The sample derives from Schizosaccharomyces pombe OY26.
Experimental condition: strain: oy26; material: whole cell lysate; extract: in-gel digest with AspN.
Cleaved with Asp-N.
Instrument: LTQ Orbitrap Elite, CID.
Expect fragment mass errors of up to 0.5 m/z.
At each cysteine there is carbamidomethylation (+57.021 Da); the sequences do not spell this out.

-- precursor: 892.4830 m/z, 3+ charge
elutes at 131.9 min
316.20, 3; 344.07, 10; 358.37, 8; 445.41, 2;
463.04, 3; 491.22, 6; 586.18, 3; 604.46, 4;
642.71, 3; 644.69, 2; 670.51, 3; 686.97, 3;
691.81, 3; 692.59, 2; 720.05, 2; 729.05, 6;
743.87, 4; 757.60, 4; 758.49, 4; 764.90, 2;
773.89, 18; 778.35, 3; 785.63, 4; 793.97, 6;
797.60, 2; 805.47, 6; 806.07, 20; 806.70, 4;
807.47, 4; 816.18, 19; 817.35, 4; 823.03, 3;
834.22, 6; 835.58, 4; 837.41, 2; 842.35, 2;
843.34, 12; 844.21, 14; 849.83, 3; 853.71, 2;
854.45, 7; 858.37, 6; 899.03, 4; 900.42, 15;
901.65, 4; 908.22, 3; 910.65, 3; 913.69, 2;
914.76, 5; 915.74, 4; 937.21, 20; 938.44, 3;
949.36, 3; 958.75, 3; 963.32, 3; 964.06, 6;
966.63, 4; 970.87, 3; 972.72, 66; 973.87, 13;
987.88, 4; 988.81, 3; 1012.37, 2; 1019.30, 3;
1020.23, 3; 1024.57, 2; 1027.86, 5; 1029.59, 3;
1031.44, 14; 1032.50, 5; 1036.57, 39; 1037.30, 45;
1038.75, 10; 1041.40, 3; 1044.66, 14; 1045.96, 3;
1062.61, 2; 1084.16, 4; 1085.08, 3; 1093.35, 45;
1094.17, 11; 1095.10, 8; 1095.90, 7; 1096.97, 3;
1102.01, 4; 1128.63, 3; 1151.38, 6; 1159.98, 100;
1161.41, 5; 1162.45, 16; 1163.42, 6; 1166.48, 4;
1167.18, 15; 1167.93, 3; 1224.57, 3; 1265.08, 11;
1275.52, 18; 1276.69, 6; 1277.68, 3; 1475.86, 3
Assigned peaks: 843.34 y7 | 900.42 y8 +G | 1031.44 y9 +M | 1162.45 y10 +M | 1275.52 y11 +L | 937.21 y16^2+ | 972.72 y17^2+ +A | 1036.57 y18^2+ +K | 1093.35 y19^2+ +I | 344.07 b3 +DDL | 491.22 b4 +F | 1044.66 b9 | 823.03 b14^2+ | 1038.75 b18^2+ | 1159.98 b20^2+ +IE | 806.07 b21^3+ +P | 1265.08 b22^2+ +I | 586.18 b5-H2O | 816.18 y14^2+ or y21^3+ | 1032.50 y9 13C | 1163.42 y10 13C | 1276.69 y11 13C
Proposed peptides:
1) DDLFIKAIQRTVLMMGSRIEPIE (0.99)
Theoretical neutral mass: 2674.4186 Da
Error: +3.2 ppm
Bonds covered: 15 of 22
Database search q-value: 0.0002
Taxon: Schizosaccharomyces pombe
Neutral mass: 2674.427 Da
Residues the ladder does not order: D1-L3, I8-Q9, R10-V12, S17-R18, I19-E20